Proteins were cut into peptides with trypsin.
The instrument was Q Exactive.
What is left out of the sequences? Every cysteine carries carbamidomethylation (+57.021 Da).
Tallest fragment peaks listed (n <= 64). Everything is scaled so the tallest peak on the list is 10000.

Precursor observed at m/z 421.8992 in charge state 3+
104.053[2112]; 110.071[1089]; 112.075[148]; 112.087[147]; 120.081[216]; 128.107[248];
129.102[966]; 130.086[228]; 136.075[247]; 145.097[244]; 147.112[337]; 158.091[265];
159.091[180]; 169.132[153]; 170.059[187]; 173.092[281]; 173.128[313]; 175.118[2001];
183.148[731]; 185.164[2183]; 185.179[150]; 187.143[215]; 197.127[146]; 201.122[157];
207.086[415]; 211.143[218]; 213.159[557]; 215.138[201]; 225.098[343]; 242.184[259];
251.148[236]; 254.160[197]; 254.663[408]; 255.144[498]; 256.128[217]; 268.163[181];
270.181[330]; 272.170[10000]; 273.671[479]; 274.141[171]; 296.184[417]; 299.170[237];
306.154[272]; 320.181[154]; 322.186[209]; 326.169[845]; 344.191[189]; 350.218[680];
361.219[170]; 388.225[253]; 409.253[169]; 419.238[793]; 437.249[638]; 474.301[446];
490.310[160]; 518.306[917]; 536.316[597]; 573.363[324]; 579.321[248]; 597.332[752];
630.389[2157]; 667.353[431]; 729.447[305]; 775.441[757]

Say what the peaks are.
175.118 = y1; 272.170 = y2; 597.332 = y5; 299.170 = y5++; 213.159 = b2; 350.218 = b3; 437.249 = b4; 536.316 = b5; 667.353 = b6; 158.091 = y1-NH3; 254.160 = y2-H2O; 255.144 = y2-NH3; 579.321 = y5-H2O; 419.238 = b4-H2O; 518.306 = b5-H2O; 185.164 = a2; 409.253 = a4; 183.148 = int. PI-CO; 207.086 = int. HS-H2O; 211.143 = int. PI; 225.098 = int. HS; 251.148 = int. LH; 326.169 = int. PID; 104.053 = M immonium; 110.071 = H immonium; 112.087 = R-NH3 immonium

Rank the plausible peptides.
VLHSVMPIDPR - very strong
Another precursor seems to contribute: LVGVISVR (2+), giving 270.181 = b3; 361.219 = y3; 474.301 = y4; 630.389 = y6